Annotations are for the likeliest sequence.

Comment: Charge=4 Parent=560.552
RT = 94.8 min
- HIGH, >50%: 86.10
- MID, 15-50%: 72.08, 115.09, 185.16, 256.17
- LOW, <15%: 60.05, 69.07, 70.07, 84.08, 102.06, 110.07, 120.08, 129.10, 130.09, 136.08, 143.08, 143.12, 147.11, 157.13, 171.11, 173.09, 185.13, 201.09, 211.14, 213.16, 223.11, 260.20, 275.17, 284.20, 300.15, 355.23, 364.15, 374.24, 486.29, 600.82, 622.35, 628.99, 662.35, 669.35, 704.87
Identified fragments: 86.10 immonium L/I; 185.16 IV-CO internal; 72.08 immonium V; 256.17 b3; 115.09 a2; 143.08 b2; 213.16 IV internal; 171.11 VA internal; 129.10 y1-H2O; 143.12 VA-CO internal; 147.11 y1; 201.09 AE internal; 136.08 immonium Y; 628.99 y17+++; 157.13 AI-CO internal; 185.13 AI internal; 364.15 AEY internal; 669.35 y12++; 173.09 AE-CO internal; 355.23 b4; 102.06 immonium E; 704.87 y13++; 374.24 y3; 84.08 immonium K-NH3; 110.07 immonium H; 130.09 y1-NH3; 275.17 y2; 300.15 VAE internal; 284.20 AIV internal; 600.82 y11++
Shortlist:
- AAIVAEYLAHGYALGDHIVQK, strong, 90%
Modified residues: none | Formula: C103H159N27O29 | Monoisotopic mass: 2238.1797 Da | Backbone bonds with an ion: 9 of 20 | Protein match: RRM domain-containing protein (CNAG_02843, J9VQ69) | Protein positions: 108-128 | Taxon: Cryptococcus neoformans | Neutral mass: 2238.179 Da

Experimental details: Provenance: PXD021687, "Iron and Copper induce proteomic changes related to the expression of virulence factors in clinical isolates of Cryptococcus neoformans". Species sampled: Cryptococcus neoformans VNI. Cells were broken by bead beating in lysis buffer and the cytoplasmic extract was cleaned on a concentrator gel. Proteins were reduced, alkylated and digested in-gel with trypsin. Label-free nanoLC-MS/MS was run on an EASY-nLC1000 with a Q Exactive HF. Sample conditions: strain: clinical isolate 2807 (VNI); material: cytoplasmic protein extract of yeast cells; medium: minimal medium. Protease for the digest: trypsin. MS used: Q Exactive HF.